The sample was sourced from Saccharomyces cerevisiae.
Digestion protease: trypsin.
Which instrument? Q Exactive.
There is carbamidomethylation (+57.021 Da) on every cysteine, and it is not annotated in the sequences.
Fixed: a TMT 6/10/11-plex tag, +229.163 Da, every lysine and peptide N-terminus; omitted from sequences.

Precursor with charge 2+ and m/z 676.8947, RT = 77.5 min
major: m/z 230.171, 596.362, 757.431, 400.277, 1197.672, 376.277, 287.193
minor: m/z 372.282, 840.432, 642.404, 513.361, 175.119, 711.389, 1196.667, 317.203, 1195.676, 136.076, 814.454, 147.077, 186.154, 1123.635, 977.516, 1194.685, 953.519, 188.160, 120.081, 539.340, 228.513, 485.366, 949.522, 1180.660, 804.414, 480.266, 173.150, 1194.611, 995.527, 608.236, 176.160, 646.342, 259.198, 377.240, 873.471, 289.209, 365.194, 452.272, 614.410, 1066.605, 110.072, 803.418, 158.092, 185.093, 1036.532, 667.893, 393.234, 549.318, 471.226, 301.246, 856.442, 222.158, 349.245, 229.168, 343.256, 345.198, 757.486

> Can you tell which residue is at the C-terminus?
It is lysine (K).

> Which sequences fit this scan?
GLIEDGYK
ID confidence: 99%

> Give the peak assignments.
376.277 y1+; 539.340 y2+; 596.362 y3+; 711.389 y4+; 840.432 y5+; 953.519 y6+; 1066.605 y7+; 287.193 b1+; 400.277 b2+; 513.361 b3+; 642.404 b4+; 757.431 b5+; 814.454 b6+; 977.516 b7+; 259.198 a1+; 372.282 a2+; 485.366 a3+; 614.410 a4+; 949.522 a7+; 667.893 prec-H2O++; 136.076 immonium Y; 230.171 whole tag

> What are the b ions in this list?
b1, b2, b3, b4, b5, b6 and b7.

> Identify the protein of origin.
U3 small nucleolar RNA-associated protein 20 (UTP20, P35194), residues 1330 to 1337.

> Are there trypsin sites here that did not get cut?
Zero missed sites.

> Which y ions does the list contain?
y1, y2, y3, y4, y5, y6 and y7.